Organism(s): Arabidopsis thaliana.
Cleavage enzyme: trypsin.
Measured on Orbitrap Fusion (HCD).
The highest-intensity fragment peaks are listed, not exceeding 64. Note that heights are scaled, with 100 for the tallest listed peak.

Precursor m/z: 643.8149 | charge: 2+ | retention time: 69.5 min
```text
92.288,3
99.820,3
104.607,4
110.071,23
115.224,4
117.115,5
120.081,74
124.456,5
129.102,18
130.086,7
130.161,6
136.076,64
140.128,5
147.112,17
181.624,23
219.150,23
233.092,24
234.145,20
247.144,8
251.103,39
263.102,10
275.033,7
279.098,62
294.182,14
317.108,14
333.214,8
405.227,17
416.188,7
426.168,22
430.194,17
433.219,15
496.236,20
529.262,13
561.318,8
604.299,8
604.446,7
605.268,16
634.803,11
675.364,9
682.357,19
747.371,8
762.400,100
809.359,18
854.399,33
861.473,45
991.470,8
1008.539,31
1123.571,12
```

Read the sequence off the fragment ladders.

The 2+ precursor at m/z 643.8149 corresponds to a neutral mass of 1285.615 Da.

The y ions, taken from the C-terminus, build up from water plus a proton (19.018):
y1 147.112: +128.094 = K
y2 234.145: +87.033 = S
y3 333.214: +99.069 = V
y5 561.318: +228.104 = a gap consistent with D + L/I, or E + V, or M + P, or N + N
y6 675.364: +114.046 = N
y7 762.400: +87.036 = S
y8 861.473: +99.073 = V
y9 1008.539: +147.066 = F
y10 1123.571: +115.032 = D
MH+ exceeds the last y ion by 163.05, corresponding to Y

With a proton (1.007) as the starting point, the b ladder from the N-terminus reads:
b2 279.098: +278.091 = a gap consistent with D + Y, or F + M, or M + M(+15.99)
b3 426.168: +147.070 = F

Combined: YDFVSN(228.104 Da)VSK. These steps give only the mass of each gap.

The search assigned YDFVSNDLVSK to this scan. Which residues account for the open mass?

228.104: DL, 228.111 by calculation
Peptide mass: 1285.619 Da (calculated).

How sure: almost certain
Annotation: 147.112 y1 +K, 234.145 y2 +S, 333.214 y3 +V, 561.318 y5 +DL, 675.364 y6 +N, 762.400 y7 +S, 861.473 y8 +V, 1008.539 y9 +F, 1123.571 y10 +D, 279.098 b2 +YD, 426.168 b3 +F, 129.102 y1-H2O, 130.086 y1-NH3, 251.103 a2, 634.803 parent-H2O(2+), 219.150 int FV-CO, 247.144 int FV, 263.102 int DF, 317.108 int SND, 430.194 int SNDL, 120.081 imm. F, 136.076 imm. Y